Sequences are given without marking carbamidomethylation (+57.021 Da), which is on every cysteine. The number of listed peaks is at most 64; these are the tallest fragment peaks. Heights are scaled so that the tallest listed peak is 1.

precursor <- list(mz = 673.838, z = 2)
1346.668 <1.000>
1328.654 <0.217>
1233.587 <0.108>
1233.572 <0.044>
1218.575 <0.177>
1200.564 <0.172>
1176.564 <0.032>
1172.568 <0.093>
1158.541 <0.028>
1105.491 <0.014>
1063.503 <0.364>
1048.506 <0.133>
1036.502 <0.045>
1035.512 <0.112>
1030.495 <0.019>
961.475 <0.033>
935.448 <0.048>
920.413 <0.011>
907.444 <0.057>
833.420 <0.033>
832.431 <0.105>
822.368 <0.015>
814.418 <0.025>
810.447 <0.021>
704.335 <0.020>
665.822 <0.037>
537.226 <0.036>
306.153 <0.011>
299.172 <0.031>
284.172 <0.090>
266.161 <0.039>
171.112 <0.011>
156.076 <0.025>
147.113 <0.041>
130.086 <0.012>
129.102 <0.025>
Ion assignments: {"147.113": "y1", "284.172": "y2", "810.447": "y7", "961.475": "y8", "1048.506": "y9", "1176.564": "y10", "1233.587": "y11", "171.112": "b2", "299.172": "b3", "537.226": "b5", "822.368": "b8", "935.448": "b9", "1063.503": "b10", "1200.564": "b11", "129.102": "y1-H2O", "130.086": "y1-NH3", "266.161": "y2-H2O", "1030.495": "y9-H2O", "1035.512": "a10", "1172.568": "a11", "1346.668": "prec"}
Proposed sequence: LGQSEPTSLQHK + a sodium ion in place of a proton (+21.982 Da) (site open)
ID confidence: strong
Competing matches: none in contention
Source protein: transketolase (LOC113499721, A0A7E5W6G7)
Location: 184-195
Neutral mass: 1345.661 Da

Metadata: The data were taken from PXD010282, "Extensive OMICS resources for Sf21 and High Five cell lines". Organisms in this study: Spodoptera frugiperda and Trichoplusia ni. Protein digestion was performed with trypsin. The software merged each recognised isotope cluster into one peak at charge 1.